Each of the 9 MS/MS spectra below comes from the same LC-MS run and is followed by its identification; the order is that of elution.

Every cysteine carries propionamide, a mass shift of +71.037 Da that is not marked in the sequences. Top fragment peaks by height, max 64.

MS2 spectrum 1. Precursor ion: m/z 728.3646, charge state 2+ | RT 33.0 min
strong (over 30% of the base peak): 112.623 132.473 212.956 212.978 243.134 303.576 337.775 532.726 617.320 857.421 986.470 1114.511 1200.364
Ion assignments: 243.134: b2 | 986.470: y8 | 1114.511: y9 | 857.421: y7
Possible identities:
* EIVQEGDHM(ox)IIR, probability 0.90
Bonds covered: 4 of 11; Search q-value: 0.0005

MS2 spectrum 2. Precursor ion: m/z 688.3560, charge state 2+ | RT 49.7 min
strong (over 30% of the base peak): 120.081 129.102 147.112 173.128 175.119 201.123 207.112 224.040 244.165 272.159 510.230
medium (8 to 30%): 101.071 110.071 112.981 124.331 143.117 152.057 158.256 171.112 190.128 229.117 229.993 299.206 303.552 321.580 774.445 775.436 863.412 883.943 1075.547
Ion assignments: 201.123: b2 | 272.159: b3 | 173.128: a2 | 244.165: y2 | 129.102: y1-H2O | 147.112: y1 | 101.071: imm. Q | 863.412: y7
Possible identities:
* SLALQQM(ox)WGTPK, probability 0.90
Bonds covered: 5 of 11; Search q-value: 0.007

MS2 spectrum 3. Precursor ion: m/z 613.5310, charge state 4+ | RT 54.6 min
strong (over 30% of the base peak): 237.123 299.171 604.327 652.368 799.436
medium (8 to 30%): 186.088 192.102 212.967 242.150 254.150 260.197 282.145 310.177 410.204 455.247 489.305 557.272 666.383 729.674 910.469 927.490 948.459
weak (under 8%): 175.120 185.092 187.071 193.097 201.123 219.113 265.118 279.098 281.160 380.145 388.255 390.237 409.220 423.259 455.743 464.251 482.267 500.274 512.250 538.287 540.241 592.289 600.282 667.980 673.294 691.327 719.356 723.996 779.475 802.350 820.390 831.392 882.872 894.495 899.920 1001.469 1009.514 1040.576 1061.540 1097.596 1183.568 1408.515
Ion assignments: 237.123: a2 | 729.674: y18+++ | 310.177: y2 | 666.383: y5 | 265.118: b2 | 390.237: y6++ | 1183.568: y9 | 538.287: y4 | 831.392: y13++ | 423.259: y3 | 1009.514: y8 | 600.282: y14+++ | 691.327: y17+++ | 592.289: y9++ | 380.145: b3 | 779.475: y6 | 899.920: y14++ | 894.495: y7
Possible identities:
* TYDATTHFETTCDDIKDIYK, probability 0.99
Bonds covered: 12 of 19; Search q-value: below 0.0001
Likely interfering peptide: QGIQFYTQLK (2+, m/z 613.33): 186.088: b2 | 260.197: y2 | 299.171: b3 | 388.255: y3 | 489.305: y4 | 652.368: y5 | 799.436: y6 | 927.490: y7 | 1040.576: y8 | 1097.596: y9

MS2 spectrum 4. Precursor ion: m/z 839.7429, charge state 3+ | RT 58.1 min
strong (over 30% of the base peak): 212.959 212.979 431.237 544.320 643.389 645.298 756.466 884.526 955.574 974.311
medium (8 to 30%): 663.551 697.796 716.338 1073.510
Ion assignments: 544.320: y4 | 643.389: y5 | 884.526: y7 | 756.466: y6 | 431.237: y3 | 645.298: b5 | 955.574: y8 | 716.338: b6 | 1073.510: b9
Possible identities:
* EREMVATQQEMNDAQLVLQQR, probability 0.90
Bonds covered: 9 of 20; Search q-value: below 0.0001

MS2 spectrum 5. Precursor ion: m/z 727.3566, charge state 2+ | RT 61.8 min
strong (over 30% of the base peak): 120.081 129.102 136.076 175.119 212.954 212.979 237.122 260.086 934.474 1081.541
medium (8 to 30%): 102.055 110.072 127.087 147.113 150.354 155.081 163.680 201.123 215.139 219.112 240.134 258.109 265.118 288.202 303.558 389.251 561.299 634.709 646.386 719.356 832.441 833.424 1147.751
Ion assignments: 120.081: imm. F | 934.474: y8 | 175.119: y1 | 1081.541: y9 | 260.086: b3 | 389.251: y3 | 646.386: y6 | 288.202: y2
Possible identities:
* SGDLFNCGSLTIR, probability 0.99
Bonds covered: 7 of 12; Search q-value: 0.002

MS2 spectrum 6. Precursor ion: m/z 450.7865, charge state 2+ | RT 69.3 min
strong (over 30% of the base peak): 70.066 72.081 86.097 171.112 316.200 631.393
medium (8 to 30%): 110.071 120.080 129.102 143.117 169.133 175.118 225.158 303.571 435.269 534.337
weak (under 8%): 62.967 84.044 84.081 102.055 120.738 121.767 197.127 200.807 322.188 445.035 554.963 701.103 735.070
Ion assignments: 72.081: imm. V | 631.393: y5 | 316.200: y5++ | 86.097: imm. L/I | 171.112: b2 | 70.066: imm. P | 143.117: a2 | 169.133: int. VP-CO | 175.118: y1 | 534.337: y4 | 120.080: imm. F | 435.269: y3 | 197.127: int. VP | 322.188: y2
Possible identities:
* GLVPVLFR, probability 0.99
Bonds covered: 6 of 7; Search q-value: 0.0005

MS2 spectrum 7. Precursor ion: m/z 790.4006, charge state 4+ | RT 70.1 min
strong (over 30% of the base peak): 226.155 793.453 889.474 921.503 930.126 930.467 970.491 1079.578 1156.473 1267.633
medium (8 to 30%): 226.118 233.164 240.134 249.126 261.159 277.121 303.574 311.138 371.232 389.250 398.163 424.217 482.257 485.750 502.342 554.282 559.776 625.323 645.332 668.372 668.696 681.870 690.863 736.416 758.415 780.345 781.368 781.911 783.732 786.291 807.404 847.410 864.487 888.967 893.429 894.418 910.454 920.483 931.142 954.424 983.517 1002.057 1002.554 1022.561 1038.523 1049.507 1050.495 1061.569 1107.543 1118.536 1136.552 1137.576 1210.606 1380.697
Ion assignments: 889.474: y17++ | 970.491: y10 | 930.467: y27+++ iso1 | 1156.473: b11 | 930.126: y27+++ | 1002.554: y19++ iso1 | 668.372: y19+++ | 1002.057: y19++ | 1107.543: y11 | 485.750: y10++ | 645.332: y7 | 398.163: int. PGQD | 758.415: y8 | 554.282: y11++ | 781.911: y15-NH3++ | 954.424: b9 | 781.368: b15-H2O++ | 482.257: int. PDLGV
Possible identities:
* (ac)-AEKPGQDADSDPKPTVLFLHPDLGVGGAER, probability 0.90
Bonds covered: 8 of 29; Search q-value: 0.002

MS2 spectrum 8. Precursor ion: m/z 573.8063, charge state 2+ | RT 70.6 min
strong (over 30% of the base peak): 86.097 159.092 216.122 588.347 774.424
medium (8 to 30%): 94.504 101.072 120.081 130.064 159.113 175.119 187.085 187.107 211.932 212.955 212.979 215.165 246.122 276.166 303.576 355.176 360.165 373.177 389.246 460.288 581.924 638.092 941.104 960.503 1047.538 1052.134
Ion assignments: 159.092: imm. W | 774.424: y6 | 588.347: y5 | 86.097: imm. L/I | 460.288: y4 | 355.176: b3-H2O | 960.503: y7 | 389.246: y3 | 159.113: a2 | 187.107: b2 | 276.166: y2 | 101.072: imm. Q | 1047.538: y8 | 175.119: y1
Possible identities:
* VSWWQALTR, probability 0.99
Bonds covered: 8 of 8; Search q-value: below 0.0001

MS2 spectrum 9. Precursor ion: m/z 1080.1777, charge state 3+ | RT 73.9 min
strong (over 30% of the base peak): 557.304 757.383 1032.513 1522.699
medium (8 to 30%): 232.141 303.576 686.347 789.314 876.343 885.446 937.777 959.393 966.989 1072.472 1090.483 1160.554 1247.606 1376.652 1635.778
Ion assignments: 557.304: y5 | 757.383: y7 | 1032.513: y9 | 1522.699: y14 | 232.141: y2 | 686.347: y6 | 1247.606: y11 | 885.446: y8 | 959.393: b9-H2O | 966.989: y18++ | 1072.472: b10-H2O | 1635.778: y15 | 1160.554: y10 | 876.343: b8 | 1090.483: b10
Possible identities:
* SDTEQSEVTLSEPSILSSTSQFQAEPVEGR, probability 0.90
Bonds covered: 13 of 29; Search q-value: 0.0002

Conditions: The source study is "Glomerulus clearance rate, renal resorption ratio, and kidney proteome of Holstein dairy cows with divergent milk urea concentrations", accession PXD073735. Biological source: Bos taurus. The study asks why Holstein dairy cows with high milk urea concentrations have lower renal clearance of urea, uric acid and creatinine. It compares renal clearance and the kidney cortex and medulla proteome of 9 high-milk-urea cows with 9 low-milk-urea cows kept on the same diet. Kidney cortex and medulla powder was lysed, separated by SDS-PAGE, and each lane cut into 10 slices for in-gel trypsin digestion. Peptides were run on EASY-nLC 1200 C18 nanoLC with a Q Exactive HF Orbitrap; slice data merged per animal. Recorded for this sample: strain: German Holstein; material: kidney cortex and medulla; medium: total mixed ration, 15% crude protein. Cleavage enzyme: trypsin. The peptides were measured on Q Exactive HF.